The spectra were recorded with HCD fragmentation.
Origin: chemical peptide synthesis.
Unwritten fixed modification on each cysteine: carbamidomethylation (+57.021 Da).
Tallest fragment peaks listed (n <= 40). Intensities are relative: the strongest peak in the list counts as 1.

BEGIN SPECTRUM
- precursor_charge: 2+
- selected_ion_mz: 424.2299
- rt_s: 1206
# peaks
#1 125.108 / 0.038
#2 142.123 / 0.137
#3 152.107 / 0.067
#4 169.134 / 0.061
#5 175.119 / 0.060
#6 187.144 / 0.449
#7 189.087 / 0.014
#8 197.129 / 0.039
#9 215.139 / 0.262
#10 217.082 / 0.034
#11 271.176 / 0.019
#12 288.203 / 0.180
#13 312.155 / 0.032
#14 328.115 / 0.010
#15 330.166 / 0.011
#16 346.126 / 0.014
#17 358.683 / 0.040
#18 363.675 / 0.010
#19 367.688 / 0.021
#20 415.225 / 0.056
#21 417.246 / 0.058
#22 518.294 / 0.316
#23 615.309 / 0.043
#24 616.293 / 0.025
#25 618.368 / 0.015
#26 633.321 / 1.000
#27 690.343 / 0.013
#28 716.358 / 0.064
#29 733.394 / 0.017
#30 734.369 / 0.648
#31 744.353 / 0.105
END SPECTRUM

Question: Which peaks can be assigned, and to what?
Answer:
| m/z | ion |
|---|---|
| 175.119 | y1+ |
| 187.144 | a2+ |
| 189.087 | internal TD-CO |
| 197.129 | b2-H2O+ |
| 215.139 | b2+ |
| 217.082 | internal TD |
| 271.176 | y2-NH3+ |
| 288.203 | y2+ |
| 312.155 | b3-H2O+ |
| 328.115 | internal DTE-H2O |
| 330.166 | b3+ |
| 346.126 | internal DTE |
| 358.683 | y6-H2O++ |
| 367.688 | y6++ |
| 415.225 | precursor-H2O++ |
| 417.246 | y3+ |
| 518.294 | y4+ |
| 615.309 | y5-H2O+ |
| 616.293 | y5-NH3+ |
| 633.321 | y5+ |
| 716.358 | y6-H2O+ |
| 734.369 | y6+ |

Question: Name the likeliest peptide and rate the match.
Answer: LTDTEIR (high)

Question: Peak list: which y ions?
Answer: y1, y2, y3, y4, y5 and y6.

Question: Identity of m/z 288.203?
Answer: m/z 288.203 is y2+: the last 2 residues (IR), charge 1+.